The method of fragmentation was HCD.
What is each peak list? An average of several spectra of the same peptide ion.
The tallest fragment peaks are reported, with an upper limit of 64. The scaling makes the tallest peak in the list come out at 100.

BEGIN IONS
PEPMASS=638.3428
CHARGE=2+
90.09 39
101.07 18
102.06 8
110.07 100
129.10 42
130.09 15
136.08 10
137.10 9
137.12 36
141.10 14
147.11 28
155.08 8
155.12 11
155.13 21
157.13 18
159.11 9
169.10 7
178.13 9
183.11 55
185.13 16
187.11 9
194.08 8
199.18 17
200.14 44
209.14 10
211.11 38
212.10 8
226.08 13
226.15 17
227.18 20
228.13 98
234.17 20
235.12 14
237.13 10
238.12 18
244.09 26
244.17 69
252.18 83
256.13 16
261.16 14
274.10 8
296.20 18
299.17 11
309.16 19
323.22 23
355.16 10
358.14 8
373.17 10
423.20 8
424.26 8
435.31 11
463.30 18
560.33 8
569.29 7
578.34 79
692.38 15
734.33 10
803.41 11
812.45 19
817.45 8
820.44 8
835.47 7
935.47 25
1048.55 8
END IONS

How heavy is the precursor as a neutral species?
Using (m/z − 1.00728) × 2, the mass is 1274.671 Da.

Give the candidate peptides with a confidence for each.
  LNIDQNPGTAPK(+8.01) - 99%

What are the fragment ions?
101.07 → immonium Q
137.12 → y1-H2O
155.13 → y1
200.14 → a2
211.11 → b2-NH3
228.13 → b2
234.17 → y2-H2O
238.12 → int. PGT-H2O
252.18 → y2
256.13 → int. PGT
323.22 → y3
358.14 → int. DQN
424.26 → y4
560.33 → y6-H2O
578.34 → y6
692.38 → y7
803.41 → y8-NH3
820.44 → y8
935.47 → y9
1048.55 → y10

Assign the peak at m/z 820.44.
m/z 820.44 corresponds to y8, i.e. the last 8 residues (QNPGTAPK), charge 1+.

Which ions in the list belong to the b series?
b2.

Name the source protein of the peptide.
Thioredoxin 1 (trxA, P0AA25), residues 59 to 70.